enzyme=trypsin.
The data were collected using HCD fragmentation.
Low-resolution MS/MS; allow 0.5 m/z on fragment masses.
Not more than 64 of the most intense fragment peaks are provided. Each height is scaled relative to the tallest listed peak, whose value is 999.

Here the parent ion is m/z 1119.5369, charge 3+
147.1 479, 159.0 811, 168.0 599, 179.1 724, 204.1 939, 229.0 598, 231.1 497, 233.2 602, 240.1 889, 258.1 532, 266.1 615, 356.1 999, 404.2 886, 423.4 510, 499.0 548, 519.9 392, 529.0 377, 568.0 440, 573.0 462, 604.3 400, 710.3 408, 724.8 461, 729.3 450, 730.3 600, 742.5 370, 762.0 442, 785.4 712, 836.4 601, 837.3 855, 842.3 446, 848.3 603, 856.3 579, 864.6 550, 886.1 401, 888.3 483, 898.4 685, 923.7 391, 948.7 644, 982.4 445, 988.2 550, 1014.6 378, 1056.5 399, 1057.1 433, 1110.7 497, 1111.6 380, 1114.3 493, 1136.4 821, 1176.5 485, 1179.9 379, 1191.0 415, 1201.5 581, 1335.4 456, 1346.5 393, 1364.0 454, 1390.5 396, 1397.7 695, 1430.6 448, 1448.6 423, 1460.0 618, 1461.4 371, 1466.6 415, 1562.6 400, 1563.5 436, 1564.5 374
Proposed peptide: C[Pyro-carbamidomethyl]LVEKGDVAFVKHQTVTQNTNGNNDEAWAK
Est. probability: 40%
Measured neutral mass: 3355.589 Da
Peaks accounted for: y1 at 147.1, imm(W) at 159.0, a2 at 229.0, b3 at 356.1, y3 at 404.2, y5 at 604.3, b7 at 785.4, b23 3+ at 842.3, b15 2+ at 848.3, b16 2+ at 898.4, b17 2+ at 948.7, y18 2+ at 1014.6, b11 or y21 2+ at 1201.5, y13 at 1461.4, b13 at 1466.6, y14 at 1562.6, y14 isotope at 1563.5